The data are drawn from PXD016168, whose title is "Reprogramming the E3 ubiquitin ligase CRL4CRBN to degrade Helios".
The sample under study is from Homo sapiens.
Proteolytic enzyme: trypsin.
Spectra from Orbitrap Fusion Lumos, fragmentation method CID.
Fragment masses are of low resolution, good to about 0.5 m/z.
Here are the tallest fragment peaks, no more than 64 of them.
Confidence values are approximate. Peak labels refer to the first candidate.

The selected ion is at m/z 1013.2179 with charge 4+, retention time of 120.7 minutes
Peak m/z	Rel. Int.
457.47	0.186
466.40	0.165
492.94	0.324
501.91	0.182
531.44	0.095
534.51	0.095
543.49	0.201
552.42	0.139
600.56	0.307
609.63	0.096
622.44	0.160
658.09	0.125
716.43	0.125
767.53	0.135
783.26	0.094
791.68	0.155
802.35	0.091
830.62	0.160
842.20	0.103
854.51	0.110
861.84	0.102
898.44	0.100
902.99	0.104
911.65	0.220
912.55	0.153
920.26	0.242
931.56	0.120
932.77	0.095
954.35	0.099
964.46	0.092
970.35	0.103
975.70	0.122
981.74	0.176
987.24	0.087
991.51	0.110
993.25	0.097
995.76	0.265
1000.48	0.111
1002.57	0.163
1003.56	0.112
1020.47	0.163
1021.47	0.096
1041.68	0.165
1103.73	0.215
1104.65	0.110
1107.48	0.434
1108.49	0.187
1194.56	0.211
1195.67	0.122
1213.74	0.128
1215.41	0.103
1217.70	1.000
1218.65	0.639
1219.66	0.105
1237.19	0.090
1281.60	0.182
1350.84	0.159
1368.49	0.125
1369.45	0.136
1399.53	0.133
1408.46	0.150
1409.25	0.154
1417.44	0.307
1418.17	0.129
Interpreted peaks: 1020.47 is y10, 1107.48 is y11, 1194.56 is y12, 1281.60 is y13, 1368.49 is y14, 531.44 is b3, 716.43 is b5, 830.62 is b6, 931.56 is b7, 1002.57 is b8, 1103.73 is b9, 1217.70 is b10, 1003.56 is b8 M+1, 1021.47 is y10 M+1, 1104.65 is b9 M+1, 1108.49 is y11 M+1, 1195.67 is y12 M+1, 1218.65 is b10 M+1
Assignment: [+229.1629]-SLTGQNTATNPPGLTGVSFSSSSSSSSSSSPSNENATSNS, 0.90
Monoisotopic mass: 4048.8420 Da
Backbone bonds with an ion: 12 of 39
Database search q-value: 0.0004
Protein match: E3 ubiquitin-protein ligase RNF126 (RNF126, Q9BV68)
Protein positions: 272-311
Neutral mass: 4048.842 Da
Order not shown by the fragments: S1-T3, G4-Q5, P11-S26, P31-S40